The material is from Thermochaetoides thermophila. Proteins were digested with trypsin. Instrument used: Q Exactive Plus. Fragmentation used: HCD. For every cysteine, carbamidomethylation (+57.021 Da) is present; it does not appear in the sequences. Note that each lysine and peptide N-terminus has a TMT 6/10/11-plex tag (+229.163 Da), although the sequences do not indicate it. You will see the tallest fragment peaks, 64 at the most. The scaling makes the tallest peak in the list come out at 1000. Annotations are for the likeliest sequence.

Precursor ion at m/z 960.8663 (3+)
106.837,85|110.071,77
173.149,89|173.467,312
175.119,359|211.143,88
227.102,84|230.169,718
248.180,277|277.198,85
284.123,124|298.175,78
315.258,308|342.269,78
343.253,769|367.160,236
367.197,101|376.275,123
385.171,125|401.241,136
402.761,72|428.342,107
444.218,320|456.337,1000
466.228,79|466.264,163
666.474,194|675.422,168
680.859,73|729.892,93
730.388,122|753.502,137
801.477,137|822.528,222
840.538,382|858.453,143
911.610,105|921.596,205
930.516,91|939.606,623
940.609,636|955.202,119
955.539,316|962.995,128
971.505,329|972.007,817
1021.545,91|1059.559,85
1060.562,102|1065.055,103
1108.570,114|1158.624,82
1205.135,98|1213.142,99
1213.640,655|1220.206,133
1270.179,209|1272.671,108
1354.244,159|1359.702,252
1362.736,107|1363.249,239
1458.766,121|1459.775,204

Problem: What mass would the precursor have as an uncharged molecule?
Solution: By the relation M = (m/z − 1.00728) × 3, M is 2879.577 Da.

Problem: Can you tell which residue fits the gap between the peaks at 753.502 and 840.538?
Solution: Spacing 87.036 -> serine (S), residue mass 87.032.

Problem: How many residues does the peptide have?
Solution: 23 residues.

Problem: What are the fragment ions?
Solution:
175.119,y(1)
444.218,y(4)
801.477,y(5)
401.241,y(5)²⁺
930.516,y(6)
1059.559,y(7)
1158.624,y(8)
1272.671,y(9)
1359.702,y(10)
1458.766,y(11)
729.892,y(11)²⁺
858.453,y(14)²⁺
971.505,y(16)²⁺
1213.142,y(21)²⁺
343.253,b(1)
456.337,b(2)
666.474,b(4)
753.502,b(5)
840.538,b(6)
939.606,b(7)
962.995,y(16)-NH3²⁺
822.528,b(6)-H2O
921.596,b(7)-H2O
315.258,a(1)
428.342,a(2)
911.610,a(7)
955.202,precursor-NH3³⁺
211.143,LP internal
227.102,PE internal
284.123,PEG internal
298.175,PLS internal
385.171,PEGT internal
230.169,intact tag
730.388,y(11)²⁺ isotope
940.609,b(7) isotope
955.539,precursor-NH3³⁺ isotope
1060.562,y(7) isotope
1459.775,y(11) isotope

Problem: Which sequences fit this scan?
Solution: ILPLSSVPEGTVVSNVEEKPGDR (confidence 90%)

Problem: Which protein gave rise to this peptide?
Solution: 60S ribosomal protein L2-like protein (CTHT_0023090, G0S4P8, Chaetomium thermophilum), residues 101 to 123.

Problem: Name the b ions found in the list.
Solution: b1, b2, b4, b5, b6 and b7.

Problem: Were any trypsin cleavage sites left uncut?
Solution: Zero missed sites.

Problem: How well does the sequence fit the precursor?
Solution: Taking 960.8743 as the calculated m/z, the error equals -8.3 ppm.